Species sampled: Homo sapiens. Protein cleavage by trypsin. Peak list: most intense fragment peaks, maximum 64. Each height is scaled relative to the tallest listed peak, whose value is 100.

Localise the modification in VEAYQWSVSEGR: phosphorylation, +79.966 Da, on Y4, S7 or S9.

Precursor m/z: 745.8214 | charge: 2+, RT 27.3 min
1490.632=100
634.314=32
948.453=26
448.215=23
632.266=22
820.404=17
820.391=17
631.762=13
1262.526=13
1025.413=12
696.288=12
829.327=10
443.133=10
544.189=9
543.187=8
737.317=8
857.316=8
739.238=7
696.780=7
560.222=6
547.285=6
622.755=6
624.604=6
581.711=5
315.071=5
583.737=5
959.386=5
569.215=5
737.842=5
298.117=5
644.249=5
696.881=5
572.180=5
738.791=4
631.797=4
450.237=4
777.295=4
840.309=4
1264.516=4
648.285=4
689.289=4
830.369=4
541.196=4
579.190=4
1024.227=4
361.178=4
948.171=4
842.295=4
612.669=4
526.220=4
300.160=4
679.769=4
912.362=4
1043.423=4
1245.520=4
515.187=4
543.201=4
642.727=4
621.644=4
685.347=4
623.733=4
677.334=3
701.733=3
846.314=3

The modified site is Y4, giving VEAY(+79.97)QWSVSEGR. Y4 fits y6 at 634.314, y7 at 820.391 and y8 at 948.453; the alternative, S7, fails to. y4 at 448.215, y6 at 634.314 and y8 at 948.453 can be explained by Y4 but not by S9.

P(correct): 99%
Fragment assignments: y3 at 361.178; y4 at 448.215; y5 at 547.285; y6 at 634.314; y7 at 820.391; y8 at 948.453; y10 at 1262.526; y10++ at 631.762; y11++ at 696.288; b3 at 300.160; b4 at 543.187; b6 at 857.316; b8 at 1043.423; y10-H2O++ at 622.755; b6-NH3 at 840.309; b8-H2O at 1025.413; a4 at 515.187; a6 at 829.327; p-NH3++ at 737.317; p at 1490.632; internal AY(+79.97)Q at 443.133